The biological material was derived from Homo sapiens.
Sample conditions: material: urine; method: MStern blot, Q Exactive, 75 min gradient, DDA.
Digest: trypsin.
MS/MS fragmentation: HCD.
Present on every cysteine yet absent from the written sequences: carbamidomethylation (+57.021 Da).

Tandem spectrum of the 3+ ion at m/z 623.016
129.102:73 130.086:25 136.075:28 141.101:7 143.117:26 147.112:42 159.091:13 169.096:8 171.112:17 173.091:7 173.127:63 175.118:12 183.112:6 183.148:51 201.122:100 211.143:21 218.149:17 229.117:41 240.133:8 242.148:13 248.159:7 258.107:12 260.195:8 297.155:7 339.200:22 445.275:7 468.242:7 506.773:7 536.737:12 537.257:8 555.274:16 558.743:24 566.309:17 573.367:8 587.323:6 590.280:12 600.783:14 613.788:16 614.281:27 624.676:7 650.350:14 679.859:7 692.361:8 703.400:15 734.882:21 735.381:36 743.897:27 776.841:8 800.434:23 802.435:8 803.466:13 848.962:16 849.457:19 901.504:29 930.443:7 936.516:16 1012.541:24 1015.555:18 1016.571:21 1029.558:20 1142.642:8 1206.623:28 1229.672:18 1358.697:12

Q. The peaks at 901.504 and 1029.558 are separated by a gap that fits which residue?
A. That is a gap of 128.054, so it matches glutamine (Q) (residue mass 128.059).

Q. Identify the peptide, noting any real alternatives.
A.
#1 VAPLQESIQAQEKNLAK	very strong, 99%

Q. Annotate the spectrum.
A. 147.112 y1, 218.149 y2, 445.275 y4, 573.367 y5, 901.504 y8, 1029.558 y9, 1142.642 y10, 1229.672 y11, 679.859 y12²⁺, 743.897 y13²⁺, 800.434 y14²⁺, 848.962 y15²⁺, 566.309 y15³⁺, 171.112 b2, 129.102 y1-H2O, 130.086 y1-NH3, 201.122 y2-NH3, 1012.541 y9-NH3, 506.773 y9-NH3²⁺, 734.882 y13-H2O²⁺, 735.381 y13-NH3²⁺, 143.117 a2, 339.200 internal PLQ, 468.242 internal PLQE, 555.274 internal PLQES, 849.457 y15²⁺ 13C